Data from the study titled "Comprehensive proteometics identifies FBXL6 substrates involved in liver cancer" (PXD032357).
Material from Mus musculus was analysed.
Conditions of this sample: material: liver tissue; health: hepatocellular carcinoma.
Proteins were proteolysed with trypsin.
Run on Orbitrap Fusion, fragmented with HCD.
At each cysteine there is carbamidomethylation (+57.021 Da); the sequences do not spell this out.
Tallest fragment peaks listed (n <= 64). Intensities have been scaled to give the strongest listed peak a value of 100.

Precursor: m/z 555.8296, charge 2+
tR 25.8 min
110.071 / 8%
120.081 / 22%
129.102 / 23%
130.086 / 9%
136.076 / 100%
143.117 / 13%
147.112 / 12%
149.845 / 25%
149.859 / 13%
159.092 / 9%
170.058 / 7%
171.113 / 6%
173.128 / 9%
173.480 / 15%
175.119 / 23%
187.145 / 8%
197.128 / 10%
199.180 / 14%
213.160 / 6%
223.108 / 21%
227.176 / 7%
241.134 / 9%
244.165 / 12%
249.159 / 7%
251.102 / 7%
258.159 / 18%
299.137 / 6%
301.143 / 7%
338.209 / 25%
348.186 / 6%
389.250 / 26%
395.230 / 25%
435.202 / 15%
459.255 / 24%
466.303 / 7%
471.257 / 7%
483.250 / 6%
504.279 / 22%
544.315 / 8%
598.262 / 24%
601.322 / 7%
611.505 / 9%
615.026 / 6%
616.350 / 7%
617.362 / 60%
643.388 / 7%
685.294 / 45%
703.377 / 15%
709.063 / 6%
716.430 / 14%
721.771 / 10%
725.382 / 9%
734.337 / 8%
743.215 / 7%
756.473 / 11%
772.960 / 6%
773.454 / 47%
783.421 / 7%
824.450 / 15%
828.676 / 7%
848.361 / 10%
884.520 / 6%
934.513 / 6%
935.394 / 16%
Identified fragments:
y1-H2O 129.102
y1-NH3 130.086
y1 147.112
a2 197.128
b3 338.209
y2 389.250
b4 395.230
IDK[GG] internal 471.257
y3 504.279
y4 617.362
y5 716.430
y6 773.454
Interpretation: [Gln->pyro-Glu]-QILGVIDK[GG]K
Match confidence: 99%
Mods: cyclisation to pyroglutamate on the N-terminus and a diglycine remnant of ubiquitin on K8
Chemical formula: C50H87N13O15
Error: +0.2 ppm
Explained intensity: 29%
Stretches of unproven order: Q1-L3